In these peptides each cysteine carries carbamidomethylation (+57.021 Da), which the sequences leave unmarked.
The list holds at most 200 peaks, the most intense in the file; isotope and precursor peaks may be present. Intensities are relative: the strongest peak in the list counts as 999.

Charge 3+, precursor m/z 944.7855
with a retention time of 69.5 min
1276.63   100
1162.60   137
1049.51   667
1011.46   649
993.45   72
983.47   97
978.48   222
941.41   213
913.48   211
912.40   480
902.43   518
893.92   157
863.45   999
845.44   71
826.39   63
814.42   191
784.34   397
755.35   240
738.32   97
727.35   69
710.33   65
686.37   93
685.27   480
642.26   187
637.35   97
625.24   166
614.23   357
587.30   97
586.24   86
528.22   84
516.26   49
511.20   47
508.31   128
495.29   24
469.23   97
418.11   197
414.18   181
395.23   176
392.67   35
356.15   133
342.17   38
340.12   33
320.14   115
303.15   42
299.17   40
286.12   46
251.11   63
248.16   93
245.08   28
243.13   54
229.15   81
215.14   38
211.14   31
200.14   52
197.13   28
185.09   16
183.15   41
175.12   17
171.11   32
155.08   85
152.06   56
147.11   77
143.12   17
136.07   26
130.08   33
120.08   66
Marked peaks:
y1: 147.11
y2: 248.16
y3: 395.23
y4: 508.31
y5: 637.35
y7: 863.45
y8: 978.48
y9: 1049.51
b2: 251.11
b3: 418.11
b5: 614.23
y1-NH3: 130.08
y7-H2O: 845.44
b3-H3PO4: 320.14
b5-H3PO4: 516.26
b12-NH3^2+: 642.26
a5: 586.24
internal-PEE: 356.15
internal-PEEL: 469.23
immonium F: 120.08
Interpretation: [+42.0106]-AHS[+79.9663]PVQSGLPGM[+15.9949]QNLKADPEELFTK, probability 85%
Modifications: acetylation on the N-terminus, phosphorylation on S3 and oxidation on M12
Precursor mass error: +5.1 ppm
Matched intensity: 40%
From protein: Isoform A of Serine/threonine-protein kinase 24 (STK24, Q9Y6E0-2)
Residues: 2-26
Order not shown by the fragments: A1-H2, P4-V5, Q6-K16, P19-E20

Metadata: This sample is of Homo sapiens origin. Conditions of this sample: material: cancer cell line. The protease used was trypsin. MS used: Q Exactive Plus.